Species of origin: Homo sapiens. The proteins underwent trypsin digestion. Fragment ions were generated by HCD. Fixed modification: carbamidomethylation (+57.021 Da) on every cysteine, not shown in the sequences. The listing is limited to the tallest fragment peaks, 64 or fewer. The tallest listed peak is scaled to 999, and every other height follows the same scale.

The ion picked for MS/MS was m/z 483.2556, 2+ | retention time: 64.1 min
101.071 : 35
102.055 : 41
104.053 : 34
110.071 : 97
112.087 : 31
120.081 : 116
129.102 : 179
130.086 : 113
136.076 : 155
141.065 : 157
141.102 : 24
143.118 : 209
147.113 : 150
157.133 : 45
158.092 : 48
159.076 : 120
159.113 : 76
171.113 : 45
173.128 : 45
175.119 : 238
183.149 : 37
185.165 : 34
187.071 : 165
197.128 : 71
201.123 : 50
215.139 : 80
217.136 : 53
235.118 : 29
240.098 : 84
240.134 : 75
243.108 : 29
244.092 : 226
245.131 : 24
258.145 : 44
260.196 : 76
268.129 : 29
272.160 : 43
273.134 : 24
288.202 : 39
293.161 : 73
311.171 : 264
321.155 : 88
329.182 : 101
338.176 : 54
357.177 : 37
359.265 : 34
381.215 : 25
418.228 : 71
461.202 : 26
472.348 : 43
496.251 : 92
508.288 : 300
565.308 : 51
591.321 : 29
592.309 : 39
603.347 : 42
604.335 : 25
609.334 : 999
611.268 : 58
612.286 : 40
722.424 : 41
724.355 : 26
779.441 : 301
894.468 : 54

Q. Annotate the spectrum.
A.
y1: 175.119
y4: 508.288
y5: 609.334
y6: 722.424
y7: 779.441
y8: 894.468
b2: 187.071
b3: 244.092
b4: 357.177
y1-NH3: 158.092
y2-NH3: 321.155
y5-H2O: 591.321
y5-NH3: 592.309
y7-H2O(2+): 381.215
a2: 159.076
a4: 329.182
internal-GI-CO: 143.118
internal-GI: 171.113
internal-IT-H2O: 197.128
internal-IT: 215.139
internal-GIT: 272.160
imm R-NH3: 112.087
imm Y: 136.076

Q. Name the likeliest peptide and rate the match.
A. {"ADGITGLYR": 0.99}

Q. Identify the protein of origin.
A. Solute carrier family 25 member 44 (SLC25A44, Q96H78), residues 67 to 75.

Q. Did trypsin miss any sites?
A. No missed sites.

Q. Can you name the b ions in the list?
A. b2, b3 and b4.